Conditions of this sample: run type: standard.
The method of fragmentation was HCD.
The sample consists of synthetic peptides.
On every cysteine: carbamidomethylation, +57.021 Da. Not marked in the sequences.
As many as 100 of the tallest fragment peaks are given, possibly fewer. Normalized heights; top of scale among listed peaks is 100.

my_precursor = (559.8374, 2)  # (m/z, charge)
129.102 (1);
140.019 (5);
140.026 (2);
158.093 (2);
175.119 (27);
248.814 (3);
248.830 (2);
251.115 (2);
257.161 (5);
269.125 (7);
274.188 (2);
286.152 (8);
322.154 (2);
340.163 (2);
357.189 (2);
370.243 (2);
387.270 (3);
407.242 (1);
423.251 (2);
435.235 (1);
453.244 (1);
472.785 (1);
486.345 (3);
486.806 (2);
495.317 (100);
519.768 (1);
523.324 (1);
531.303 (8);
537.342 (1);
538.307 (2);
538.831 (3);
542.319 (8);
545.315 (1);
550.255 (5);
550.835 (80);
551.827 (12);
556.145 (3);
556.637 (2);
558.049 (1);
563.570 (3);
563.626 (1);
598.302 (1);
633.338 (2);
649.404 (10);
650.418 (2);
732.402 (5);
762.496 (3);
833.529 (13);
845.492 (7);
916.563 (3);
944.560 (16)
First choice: ERAIYVLVR (confidence 99%)
Formula: C51H87N15O13
Theoretical neutral mass: 1117.6608 Da
Ion assignments: 158.09 y1-NH3; 175.12 y1; 257.16 y2-NH3; 269.13 b2-NH3; 274.19 y2; 286.15 b2; 340.16 b3-NH3; 357.19 b3; 370.24 y3-NH3; 387.27 y3; 423.25 b7 2+; 453.24 b4-NH3; 472.79 b8 2+; 486.35 y4; 486.81 y8-NH3 2+; 495.32 y8 2+; 550.84 p-H2O 2+; 633.34 b5; 649.40 y5; 732.40 b6; 762.50 y6; 833.53 y7; 845.49 b7; 916.56 a8; 944.56 b8